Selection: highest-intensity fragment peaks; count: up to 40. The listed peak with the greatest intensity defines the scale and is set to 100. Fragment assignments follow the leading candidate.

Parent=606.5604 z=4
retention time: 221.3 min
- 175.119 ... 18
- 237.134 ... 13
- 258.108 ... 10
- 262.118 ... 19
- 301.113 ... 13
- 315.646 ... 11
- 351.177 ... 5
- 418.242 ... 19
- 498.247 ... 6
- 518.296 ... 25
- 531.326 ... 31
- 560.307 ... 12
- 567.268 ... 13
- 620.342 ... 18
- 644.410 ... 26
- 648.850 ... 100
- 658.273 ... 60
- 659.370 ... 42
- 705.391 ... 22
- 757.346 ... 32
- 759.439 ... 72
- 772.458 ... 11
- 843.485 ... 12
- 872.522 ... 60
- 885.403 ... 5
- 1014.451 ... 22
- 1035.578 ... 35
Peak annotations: 175.119 y1, 418.242 y3, 531.326 y4, 644.410 y5, 759.439 y6, 872.522 y7, 1035.578 y8, 518.296 y8(2+), 620.342 y10(2+), 648.850 y11(2+), 705.391 y12(2+), 237.134 b2, 351.177 b3, 498.247 b4, 658.273 b5, 757.346 b6, 885.403 b7, 1014.451 b8, 258.108 int(QE), 262.118 int(NF)
Peptide matches:
1) VHNFC[Carbamidomethyl]VQELGGFYLDIIKDR (high)
Molecular formula: C110H167N29O31S | Calculated monoisotopic mass: 2422.2104 Da | Matched intensity: 84% | Bond coverage: 16 of 19 | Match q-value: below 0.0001 | From protein: Isoleucine--tRNA ligase (ileS, Q88Q92) | Taxon: Pseudomonas putida | Residues whose order the peaks leave open: V1-H2, G11-F12, K18-D19

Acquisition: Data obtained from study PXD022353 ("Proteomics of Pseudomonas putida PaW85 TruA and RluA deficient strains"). Organism of origin: Pseudomonas putida KT2440. Sample details: strain: PaW85 (KT2440 isogenic); material: whole cells; genotype: truA deletion; medium: M9 glucose + casamino acids; time: mid-log phase. The enzyme used for digestion was trypsin. Data were collected on LTQ Orbitrap XL.